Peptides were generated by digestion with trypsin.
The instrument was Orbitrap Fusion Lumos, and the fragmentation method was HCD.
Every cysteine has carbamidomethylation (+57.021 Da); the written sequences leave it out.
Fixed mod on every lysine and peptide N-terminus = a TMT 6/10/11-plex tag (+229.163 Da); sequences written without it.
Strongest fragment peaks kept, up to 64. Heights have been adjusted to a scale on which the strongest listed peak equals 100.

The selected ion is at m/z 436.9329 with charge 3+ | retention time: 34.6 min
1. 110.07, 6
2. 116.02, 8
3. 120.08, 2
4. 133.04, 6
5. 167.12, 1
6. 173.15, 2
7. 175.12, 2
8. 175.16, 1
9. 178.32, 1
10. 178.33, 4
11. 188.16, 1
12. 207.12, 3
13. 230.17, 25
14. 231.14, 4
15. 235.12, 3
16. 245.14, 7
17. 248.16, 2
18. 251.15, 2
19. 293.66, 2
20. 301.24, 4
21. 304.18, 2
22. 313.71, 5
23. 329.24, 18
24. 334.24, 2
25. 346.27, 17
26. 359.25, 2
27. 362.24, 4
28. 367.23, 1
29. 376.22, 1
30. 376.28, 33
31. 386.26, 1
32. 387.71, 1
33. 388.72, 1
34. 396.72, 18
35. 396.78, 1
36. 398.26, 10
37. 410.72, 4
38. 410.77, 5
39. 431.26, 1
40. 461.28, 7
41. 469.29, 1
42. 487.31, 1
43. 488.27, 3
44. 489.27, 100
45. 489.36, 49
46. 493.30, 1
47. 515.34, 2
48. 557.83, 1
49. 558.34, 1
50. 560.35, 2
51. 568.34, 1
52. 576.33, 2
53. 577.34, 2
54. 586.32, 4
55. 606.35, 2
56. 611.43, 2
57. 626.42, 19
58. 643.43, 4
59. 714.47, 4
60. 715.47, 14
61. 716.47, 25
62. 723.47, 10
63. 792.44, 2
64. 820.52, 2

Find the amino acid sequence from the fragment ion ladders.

Precursor m/z 436.9329, charge 3+, neutral mass 1307.777 Da.

The y ladder begins at 19.018 (water plus a proton) and is read from the C-terminus:
y1 376.28: +357.26 = K(+229.16)
y2 489.36: +113.08 = L/I
y3 626.42: +137.06 = H
y4 723.47: +97.05 = P
y5 820.52: +97.05 = P
From the last y ion to the intact peptide (MH+): 488.26 = a gap consistent with C(+57.02) + V, or M + Q, after taking off the terminal +229.16

b series, N-terminal residue first, counted from a proton (1.007):
b1 329.24: +328.23 = V with the terminal +229.16
b2 489.27: +160.03 = C(+57.02)
b3 586.32: +97.05 = P

Match = VCPPHLK, mass (calc.) = 1307.779 Da. The mass differences alone cannot distinguish L from I.

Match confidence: secure
Annotated peaks: b2 (489.27) | y2 (489.36) | y1 (376.28) | cleaved tag (230.17) | y3 (626.42) | b1 (329.24) | y4 (723.47) | a2 (461.28) | H immonium (110.07) | C(cam) immonium (133.04) | y3(2+) (313.71) | y5(2+) (410.77) | b5(2+) (410.72) | b3 (586.32) | a1 (301.24) | y4(2+) (362.24) | internal-PH-CO (207.12) | internal-PH (235.12) | y5 (820.52) | internal-HL (251.15) | y1-NH3 (359.25) | parent-NH3(3+) (431.26)